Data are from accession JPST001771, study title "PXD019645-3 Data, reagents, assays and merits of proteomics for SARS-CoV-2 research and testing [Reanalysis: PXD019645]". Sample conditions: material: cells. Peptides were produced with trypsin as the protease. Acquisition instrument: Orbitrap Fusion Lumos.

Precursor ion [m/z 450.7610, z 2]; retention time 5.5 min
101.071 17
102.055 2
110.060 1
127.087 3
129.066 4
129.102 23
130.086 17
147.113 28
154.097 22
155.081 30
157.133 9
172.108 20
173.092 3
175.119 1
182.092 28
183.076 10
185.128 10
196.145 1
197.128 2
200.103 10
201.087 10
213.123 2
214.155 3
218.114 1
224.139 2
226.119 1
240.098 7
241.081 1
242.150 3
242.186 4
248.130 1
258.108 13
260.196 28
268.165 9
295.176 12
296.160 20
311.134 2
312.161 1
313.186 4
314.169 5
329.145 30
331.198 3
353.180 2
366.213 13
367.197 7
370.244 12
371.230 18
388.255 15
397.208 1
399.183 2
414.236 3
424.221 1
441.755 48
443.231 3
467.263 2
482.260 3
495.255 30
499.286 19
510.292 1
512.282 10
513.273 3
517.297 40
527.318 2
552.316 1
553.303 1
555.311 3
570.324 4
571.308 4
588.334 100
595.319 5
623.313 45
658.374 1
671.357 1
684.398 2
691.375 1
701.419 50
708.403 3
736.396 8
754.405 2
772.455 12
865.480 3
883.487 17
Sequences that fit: {"QALAEQLK": "99%"}
Chemical formula: C39H69N11O13 | Theoretical neutral mass: 899.5076 Da | Matched intensity: 83% | Bond coverage: 7 of 7 | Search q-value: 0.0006
Explained peaks: 101.071 a1 | 102.055 immonium E | 129.102 y1-H2O | 130.086 y1-NH3 | 147.113 y1 | 157.133 AL-CO internal | 172.108 a2 | 173.092 AE-CO internal | 182.092 b2-H2O | 183.076 b2-NH3 | 185.128 AL internal | 200.103 b2 | 201.087 AE internal | 214.155 QL-CO internal | 240.098 EQ-H2O internal | 242.150 QL internal | 242.186 y2-H2O | 258.108 EQ internal | 260.196 y2 | 295.176 b3-H2O | 296.160 b3-NH3 | 311.134 AEQ-H2O internal | 313.186 b3 | 314.169 LAE internal | 329.145 AEQ internal | 366.213 b4-H2O | 367.197 b4-NH3 | 370.244 y3-H2O | 371.230 y3-NH3 | 388.255 y3 | 441.755 prec-H2O 2+ | 495.255 b5-H2O | 499.286 y4-H2O | 517.297 y4 | 570.324 y5-H2O | 571.308 y5-NH3 | 588.334 y5 | 623.313 b6-H2O | 684.398 y6-NH3 | 701.419 y6 | 736.396 b7-H2O | 754.405 b7 | 772.455 y7